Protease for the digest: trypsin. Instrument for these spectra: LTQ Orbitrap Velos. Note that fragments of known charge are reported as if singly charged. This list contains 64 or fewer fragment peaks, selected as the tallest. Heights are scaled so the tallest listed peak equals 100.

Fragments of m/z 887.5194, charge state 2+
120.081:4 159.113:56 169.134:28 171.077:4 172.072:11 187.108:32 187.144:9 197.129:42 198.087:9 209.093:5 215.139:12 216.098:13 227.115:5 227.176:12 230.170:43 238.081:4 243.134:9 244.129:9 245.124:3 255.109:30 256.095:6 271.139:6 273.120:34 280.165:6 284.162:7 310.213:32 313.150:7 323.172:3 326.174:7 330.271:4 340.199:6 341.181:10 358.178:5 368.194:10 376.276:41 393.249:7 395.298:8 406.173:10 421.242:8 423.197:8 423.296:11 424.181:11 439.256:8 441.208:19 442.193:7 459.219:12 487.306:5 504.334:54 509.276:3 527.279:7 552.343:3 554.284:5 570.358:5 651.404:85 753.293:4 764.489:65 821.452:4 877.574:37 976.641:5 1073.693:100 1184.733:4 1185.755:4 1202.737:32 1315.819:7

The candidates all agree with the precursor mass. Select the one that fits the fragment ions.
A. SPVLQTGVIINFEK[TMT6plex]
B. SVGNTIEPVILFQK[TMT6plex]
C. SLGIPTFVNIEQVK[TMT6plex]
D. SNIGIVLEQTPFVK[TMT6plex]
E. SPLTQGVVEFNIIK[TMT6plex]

Candidate B: SVGNTIEPVILFQK[TMT6plex].

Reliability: 0.99
Fragment assignments:
120.081: immonium F
159.113: a2
169.134: internal PV-CO
172.072: internal GN
187.108: b2
187.144: internal TI-CO
197.129: internal PV
198.087: internal NT-H2O
215.139: internal TI
216.098: internal NT
227.176: internal IL
230.170: whole tag
243.134: internal IE
244.129: b3
255.109: internal GNT-H2O
271.139: internal VGN
273.120: internal GNT
310.213: internal PVI
326.174: internal EPV
376.276: y1
423.296: internal PVIL
439.256: internal IEPV
441.208: b5-H2O
442.193: b5-NH3
459.219: b5
487.306: y2-NH3
504.334: y2
651.404: y3
764.489: y4
877.574: y5
976.641: y6
1073.693: y7
1184.733: y8-H2O
1202.737: y8
1315.819: y9